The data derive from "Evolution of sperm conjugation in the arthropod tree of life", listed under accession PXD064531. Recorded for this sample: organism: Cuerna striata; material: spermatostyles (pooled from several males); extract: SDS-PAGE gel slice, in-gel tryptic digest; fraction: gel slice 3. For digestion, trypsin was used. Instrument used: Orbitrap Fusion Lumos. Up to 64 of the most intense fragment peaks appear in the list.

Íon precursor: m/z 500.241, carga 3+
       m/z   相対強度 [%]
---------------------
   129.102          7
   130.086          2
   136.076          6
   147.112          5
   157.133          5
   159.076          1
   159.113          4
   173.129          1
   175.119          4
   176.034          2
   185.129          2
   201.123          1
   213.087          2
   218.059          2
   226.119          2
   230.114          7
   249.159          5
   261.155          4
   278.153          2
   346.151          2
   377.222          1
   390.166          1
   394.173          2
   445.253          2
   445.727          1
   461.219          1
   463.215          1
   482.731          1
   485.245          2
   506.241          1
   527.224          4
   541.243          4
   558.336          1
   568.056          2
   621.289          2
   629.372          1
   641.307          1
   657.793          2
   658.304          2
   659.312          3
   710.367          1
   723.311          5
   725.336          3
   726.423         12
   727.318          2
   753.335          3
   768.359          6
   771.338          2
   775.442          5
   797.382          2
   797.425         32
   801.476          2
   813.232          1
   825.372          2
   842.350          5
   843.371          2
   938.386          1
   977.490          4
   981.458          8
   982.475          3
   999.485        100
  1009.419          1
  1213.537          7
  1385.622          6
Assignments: 147.112 -> y1 +K; 278.153 -> y2 +M; 377.222 -> y3 +V; 621.289 -> y5 +ED; 768.359 -> y6 +F; 506.241 -> y8^2+ +DK; 1213.537 -> y10 +SD; 657.793 -> y11^2+ +T; 1385.622 -> y12 +A; 185.129 -> b2 +LA; 129.102 -> y1-H2O; 130.086 -> y1-NH3; 157.133 -> a2
Interpretation: LATSDDKFEDVMK [fairly confident, 90%]
Formula: C64H103N15O24S; Calculated mass: 1497.7021 Da; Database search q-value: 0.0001; Precursor neutral mass: 1497.701 Da; Residues the ladder does not order: S4-D5, D6-K7, E9-D10